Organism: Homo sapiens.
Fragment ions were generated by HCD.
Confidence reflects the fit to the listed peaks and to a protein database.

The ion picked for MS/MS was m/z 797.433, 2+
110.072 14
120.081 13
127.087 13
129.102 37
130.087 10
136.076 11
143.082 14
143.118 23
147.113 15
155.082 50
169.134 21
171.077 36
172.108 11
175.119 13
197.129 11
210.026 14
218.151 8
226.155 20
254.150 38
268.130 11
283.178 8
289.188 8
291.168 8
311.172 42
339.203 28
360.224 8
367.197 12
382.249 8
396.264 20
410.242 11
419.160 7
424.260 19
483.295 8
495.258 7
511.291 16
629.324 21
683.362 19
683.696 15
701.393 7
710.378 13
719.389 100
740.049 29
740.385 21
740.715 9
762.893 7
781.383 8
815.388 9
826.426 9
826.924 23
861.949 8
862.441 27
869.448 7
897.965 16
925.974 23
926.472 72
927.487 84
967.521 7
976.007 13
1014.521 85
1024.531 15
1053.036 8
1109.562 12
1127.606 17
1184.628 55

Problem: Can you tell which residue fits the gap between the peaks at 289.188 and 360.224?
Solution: The peaks are 71.036 apart, matching alanine (A) with residue mass 71.037.

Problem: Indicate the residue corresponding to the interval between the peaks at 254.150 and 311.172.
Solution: The residue mass of glycine (G) is 57.021, which matches the gap of 57.022.

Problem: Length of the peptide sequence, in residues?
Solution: 18 amino acid residues.

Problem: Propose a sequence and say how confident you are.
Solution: GVPGVGISPEAQAAAAAK (confidence 0.99)

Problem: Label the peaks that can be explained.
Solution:
internal-PG-CO: 127.087
a2: 129.102
y1-NH3: 130.087
internal-AA: 143.082
y1: 147.113
internal-PG: 155.082
internal-VP-CO: 169.134
internal-VP: 197.129
y2: 218.151
a3: 226.155
b3: 254.150
a4: 283.178
y3: 289.188
b4: 311.172
y4: 360.224
b5: 410.242
internal-PGVGIS: 511.291
y8: 701.393
y16-H2O++: 710.378
y16++: 719.389
y10: 927.487
y11: 1014.521
y12: 1127.606
y13: 1184.628

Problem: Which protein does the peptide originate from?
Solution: Elastin (ELN, P15502), residues 431 to 448.

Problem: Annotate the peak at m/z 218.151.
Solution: For m/z 218.151, the assignment is y2: the last 2 residues (AK), charge 1+.

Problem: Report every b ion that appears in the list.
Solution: b3, b4 and b5.